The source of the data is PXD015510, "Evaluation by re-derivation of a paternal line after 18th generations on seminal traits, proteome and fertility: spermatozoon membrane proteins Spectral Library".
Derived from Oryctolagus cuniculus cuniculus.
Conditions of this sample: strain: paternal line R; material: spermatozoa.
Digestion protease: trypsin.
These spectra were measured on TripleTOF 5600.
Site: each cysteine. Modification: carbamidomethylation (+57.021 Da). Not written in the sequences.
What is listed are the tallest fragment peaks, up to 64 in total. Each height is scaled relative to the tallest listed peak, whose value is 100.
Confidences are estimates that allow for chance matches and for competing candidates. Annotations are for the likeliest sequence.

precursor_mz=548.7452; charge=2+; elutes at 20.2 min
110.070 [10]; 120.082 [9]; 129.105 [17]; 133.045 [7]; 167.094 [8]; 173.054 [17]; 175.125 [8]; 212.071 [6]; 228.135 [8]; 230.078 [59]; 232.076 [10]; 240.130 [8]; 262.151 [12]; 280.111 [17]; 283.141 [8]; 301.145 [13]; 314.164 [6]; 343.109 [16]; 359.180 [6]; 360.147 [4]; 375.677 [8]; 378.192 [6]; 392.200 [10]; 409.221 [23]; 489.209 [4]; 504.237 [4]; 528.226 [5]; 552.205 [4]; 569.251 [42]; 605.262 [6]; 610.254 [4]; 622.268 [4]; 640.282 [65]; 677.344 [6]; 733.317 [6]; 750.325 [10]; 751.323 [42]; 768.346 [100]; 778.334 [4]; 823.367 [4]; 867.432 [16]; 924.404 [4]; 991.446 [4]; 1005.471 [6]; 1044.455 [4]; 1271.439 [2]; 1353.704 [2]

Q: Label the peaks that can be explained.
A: y2 +SR 262.15 | y3 +F 409.22 | y4 +C 569.25 | y5 +A 640.28 | y6 +Q 768.35 | b2 +DG 173.05 | b3 +G 230.08 | y3-NH3 392.20 | y5-H2O 622.27 | y6-H2O 750.33 | y6-NH3 751.32 | y6-H2O++ 375.68 | int VQ 228.14 | int AC 232.08 | F immonium 120.08 | C(cam) immonium 133.05

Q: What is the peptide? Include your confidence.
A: DGGVQACFSR
Confidence in the match: secure, 99%
Competing matches: nothing close

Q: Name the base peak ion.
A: At m/z 768.346 the ion is y6, which denotes the last 6 residues (QACFSR), charge 1+.

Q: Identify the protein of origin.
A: G protein subunit alpha i3 (GNAI3, G1SP68), residues 133 to 142.

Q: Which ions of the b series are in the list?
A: b2 and b3.